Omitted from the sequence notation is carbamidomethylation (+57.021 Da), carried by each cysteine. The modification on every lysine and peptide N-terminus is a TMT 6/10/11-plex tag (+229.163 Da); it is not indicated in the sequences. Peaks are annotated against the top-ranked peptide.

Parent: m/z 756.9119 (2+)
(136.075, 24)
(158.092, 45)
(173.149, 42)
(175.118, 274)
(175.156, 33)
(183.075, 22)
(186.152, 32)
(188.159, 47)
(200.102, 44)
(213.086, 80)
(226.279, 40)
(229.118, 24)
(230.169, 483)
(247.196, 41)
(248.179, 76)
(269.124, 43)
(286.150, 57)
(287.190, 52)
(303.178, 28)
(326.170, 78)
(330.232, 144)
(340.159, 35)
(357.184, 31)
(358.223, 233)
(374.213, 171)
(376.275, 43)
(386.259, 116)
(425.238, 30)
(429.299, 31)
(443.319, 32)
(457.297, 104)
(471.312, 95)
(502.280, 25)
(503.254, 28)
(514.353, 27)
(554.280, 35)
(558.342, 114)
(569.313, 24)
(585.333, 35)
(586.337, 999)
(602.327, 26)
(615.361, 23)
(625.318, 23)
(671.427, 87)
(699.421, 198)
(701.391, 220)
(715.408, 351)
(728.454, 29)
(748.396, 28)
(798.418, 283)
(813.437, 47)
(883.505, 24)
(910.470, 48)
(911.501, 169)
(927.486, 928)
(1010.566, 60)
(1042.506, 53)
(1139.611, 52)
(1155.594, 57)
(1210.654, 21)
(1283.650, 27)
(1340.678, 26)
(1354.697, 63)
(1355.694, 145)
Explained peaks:
158.092 y1-NH3
175.118 y1
200.102 internal AQ
213.086 internal DP
229.118 internal LD
230.169 whole tag
286.150 y2-NH3
303.178 y2
326.170 internal LDP
330.232 a1
357.184 y3-NH3
358.223 b1
374.213 y3
425.238 internal PDLV
443.319 a2
471.312 b2
503.254 y4
554.280 internal PDLVE
558.342 a3
569.313 b3-NH3
586.337 b3
602.327 y5
625.318 internal PDLVEA
715.408 y6
748.396 parent-NH3²⁺
798.418 b5
883.505 a6
910.470 y8-NH3
911.501 b6
927.486 y8
1010.566 b7
1042.506 y9
1139.611 b8
1155.594 y10
1210.654 b9
Sequence: QLDPDLVEAQR - 99%
Monoisotopic mass: 1511.8147 Da
Cleavages seen: 9 of 10
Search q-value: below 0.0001
Protein match: Deubiquitinating protein VCPIP1 (VCPIP1, Q96JH7)
Residues: 1096-1106
Measured neutral mass: 1511.809 Da
Residues whose order the peaks leave open: P4-D5

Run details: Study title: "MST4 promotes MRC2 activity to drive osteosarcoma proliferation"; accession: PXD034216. Sample origin: Homo sapiens. Experimental condition: strain: SaOS-2; material: osteosarcoma cells; tmt mix: MST4 overexpression and empty vector control, three replicates each. The proteins underwent trypsin digestion. The peptide ions were fragmented by HCD; the mass spectrometer was Orbitrap Fusion.